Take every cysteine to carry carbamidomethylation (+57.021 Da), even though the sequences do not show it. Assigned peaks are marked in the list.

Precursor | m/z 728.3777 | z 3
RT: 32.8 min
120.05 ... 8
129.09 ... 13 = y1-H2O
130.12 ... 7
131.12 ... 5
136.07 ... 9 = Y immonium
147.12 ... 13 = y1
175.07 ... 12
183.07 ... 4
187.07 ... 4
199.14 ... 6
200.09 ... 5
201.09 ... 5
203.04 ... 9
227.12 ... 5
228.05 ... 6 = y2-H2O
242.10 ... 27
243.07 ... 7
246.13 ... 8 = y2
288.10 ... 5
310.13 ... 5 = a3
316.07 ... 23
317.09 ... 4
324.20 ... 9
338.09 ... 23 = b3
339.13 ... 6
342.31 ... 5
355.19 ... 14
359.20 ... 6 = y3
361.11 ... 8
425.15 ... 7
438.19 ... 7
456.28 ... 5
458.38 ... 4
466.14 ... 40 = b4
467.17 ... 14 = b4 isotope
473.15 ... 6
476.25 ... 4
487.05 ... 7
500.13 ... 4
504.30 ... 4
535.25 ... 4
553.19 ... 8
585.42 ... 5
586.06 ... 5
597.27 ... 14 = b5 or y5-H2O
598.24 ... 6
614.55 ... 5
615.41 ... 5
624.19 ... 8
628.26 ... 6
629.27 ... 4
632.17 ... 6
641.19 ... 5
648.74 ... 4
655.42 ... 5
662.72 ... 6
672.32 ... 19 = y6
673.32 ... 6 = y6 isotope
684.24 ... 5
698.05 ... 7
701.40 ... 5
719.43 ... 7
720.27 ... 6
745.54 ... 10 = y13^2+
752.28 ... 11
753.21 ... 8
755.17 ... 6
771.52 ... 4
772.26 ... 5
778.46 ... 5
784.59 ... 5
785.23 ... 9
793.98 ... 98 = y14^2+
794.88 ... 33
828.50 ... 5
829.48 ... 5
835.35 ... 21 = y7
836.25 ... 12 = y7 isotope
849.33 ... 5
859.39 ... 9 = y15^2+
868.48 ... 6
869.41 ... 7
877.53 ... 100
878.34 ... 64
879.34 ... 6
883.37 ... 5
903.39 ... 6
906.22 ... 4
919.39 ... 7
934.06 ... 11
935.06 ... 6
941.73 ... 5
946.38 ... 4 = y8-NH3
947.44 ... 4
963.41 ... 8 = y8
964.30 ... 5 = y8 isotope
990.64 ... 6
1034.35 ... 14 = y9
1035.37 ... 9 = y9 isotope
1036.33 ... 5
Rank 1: [Gln->pyro-Glu]-QLLQMPPETQAQYGQQLVK
Match probability: 99%
Close rivals: none
Precursor mass error: +0.9 ppm | Neutral mass: 2182.111 Da

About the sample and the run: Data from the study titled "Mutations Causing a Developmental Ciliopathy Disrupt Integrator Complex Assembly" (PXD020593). The study covers Drosophila melanogaster and Homo sapiens. The sample: strain: S2. Protease: trypsin. Data were collected on Orbitrap Fusion. MS2 resolution: low (0.5 m/z tolerance).